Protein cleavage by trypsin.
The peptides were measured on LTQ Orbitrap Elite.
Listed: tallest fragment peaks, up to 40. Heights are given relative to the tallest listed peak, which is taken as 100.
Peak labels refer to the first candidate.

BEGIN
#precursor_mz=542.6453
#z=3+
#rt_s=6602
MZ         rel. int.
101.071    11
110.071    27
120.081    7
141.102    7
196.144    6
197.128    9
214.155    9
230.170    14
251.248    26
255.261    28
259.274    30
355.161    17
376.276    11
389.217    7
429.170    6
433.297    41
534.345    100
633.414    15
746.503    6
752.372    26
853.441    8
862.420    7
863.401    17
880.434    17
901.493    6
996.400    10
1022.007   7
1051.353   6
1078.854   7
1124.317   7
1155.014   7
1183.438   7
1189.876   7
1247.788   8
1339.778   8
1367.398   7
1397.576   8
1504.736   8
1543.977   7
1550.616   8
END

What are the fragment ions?
ion	m/z
y1 +K[TMT6plex]	376.276
y2 +G	433.297
y3 +T	534.345
y4 +V	633.414
y5 +L	746.503
b3 +QLF	389.217
b6 +HPE	752.372
b7 +Q	880.434
b7-H2O	862.420
b7-NH3	863.401
a1	101.071
a2	214.155
internal PEQ	355.161
H immonium	110.071
F immonium	120.081
tag ion	230.170

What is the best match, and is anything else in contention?
QLFHPEQLVTGK[TMT6plex]
ID confidence: very strong